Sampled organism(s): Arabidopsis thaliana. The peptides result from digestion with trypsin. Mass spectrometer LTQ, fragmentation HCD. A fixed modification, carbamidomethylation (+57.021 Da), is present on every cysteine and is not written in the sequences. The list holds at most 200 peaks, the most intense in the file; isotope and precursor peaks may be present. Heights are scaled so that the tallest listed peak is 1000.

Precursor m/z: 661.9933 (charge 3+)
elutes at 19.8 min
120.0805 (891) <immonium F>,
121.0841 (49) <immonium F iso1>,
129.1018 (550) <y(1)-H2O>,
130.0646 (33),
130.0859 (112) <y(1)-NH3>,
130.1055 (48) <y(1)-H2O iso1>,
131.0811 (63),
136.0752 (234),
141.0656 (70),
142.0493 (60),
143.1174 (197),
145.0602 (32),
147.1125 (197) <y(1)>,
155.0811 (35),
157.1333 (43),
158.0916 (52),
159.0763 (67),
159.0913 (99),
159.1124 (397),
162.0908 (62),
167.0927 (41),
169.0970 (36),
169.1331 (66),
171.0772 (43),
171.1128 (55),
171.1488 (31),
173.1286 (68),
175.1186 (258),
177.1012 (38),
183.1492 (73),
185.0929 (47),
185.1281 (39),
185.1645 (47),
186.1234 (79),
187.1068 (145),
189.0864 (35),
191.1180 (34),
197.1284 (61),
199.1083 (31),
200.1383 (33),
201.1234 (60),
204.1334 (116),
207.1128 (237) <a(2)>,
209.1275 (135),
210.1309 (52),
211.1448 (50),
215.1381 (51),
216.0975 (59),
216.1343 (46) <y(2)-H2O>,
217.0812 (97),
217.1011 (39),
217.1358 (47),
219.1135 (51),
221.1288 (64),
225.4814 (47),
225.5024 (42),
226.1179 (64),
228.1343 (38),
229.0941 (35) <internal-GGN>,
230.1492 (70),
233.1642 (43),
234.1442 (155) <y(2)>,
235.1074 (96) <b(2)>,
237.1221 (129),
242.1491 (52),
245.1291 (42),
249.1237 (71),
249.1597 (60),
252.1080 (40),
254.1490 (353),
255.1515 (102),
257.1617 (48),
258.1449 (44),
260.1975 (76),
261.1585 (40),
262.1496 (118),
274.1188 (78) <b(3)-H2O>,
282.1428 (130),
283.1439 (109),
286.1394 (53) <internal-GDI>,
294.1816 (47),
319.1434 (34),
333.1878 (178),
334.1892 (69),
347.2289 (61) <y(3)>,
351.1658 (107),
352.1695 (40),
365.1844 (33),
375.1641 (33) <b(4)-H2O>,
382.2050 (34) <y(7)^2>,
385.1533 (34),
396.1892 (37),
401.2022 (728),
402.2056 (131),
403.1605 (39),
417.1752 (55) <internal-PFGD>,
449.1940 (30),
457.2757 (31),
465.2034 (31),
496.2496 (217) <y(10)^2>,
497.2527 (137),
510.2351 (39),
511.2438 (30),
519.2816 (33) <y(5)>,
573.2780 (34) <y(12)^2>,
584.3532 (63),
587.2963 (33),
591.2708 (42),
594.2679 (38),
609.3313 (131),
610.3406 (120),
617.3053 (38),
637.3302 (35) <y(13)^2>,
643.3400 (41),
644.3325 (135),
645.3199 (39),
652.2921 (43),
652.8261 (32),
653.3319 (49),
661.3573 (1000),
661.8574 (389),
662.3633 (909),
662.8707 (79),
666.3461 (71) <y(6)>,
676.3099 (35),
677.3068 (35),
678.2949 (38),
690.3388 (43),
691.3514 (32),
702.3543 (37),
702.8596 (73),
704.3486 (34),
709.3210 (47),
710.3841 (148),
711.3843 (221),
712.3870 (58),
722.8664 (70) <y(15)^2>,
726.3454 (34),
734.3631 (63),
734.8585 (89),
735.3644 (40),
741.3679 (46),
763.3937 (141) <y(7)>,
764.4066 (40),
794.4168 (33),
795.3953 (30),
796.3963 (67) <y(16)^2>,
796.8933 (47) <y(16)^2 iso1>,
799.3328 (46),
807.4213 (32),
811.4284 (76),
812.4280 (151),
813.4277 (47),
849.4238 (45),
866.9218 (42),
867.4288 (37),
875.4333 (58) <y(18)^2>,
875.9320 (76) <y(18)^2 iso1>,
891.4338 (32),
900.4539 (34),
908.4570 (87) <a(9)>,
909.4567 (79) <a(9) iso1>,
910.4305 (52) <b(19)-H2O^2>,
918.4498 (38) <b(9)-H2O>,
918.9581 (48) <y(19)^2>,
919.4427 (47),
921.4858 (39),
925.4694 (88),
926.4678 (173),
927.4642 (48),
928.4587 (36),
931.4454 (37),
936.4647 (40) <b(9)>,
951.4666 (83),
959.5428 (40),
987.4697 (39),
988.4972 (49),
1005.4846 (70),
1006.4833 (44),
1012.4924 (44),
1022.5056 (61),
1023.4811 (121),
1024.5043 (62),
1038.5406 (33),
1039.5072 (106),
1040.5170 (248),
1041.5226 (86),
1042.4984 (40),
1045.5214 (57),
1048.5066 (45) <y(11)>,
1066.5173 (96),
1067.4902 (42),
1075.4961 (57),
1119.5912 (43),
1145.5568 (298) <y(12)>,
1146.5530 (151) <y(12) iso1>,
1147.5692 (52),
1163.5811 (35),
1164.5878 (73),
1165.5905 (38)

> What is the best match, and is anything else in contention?
FSGTFGNKPGGGNPFGDISK (confidence 0.99)

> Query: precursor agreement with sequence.
The theoretical m/z is 661.9902, which gives an error of +4.7 ppm.

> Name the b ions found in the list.
b2 and b9.

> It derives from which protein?
Pollen coat oleosin-glycine rich protein (A0MFE6), residues 118 to 137; the same sequence is also encoded elsewhere (other genes: 5).

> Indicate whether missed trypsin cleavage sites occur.
Zero.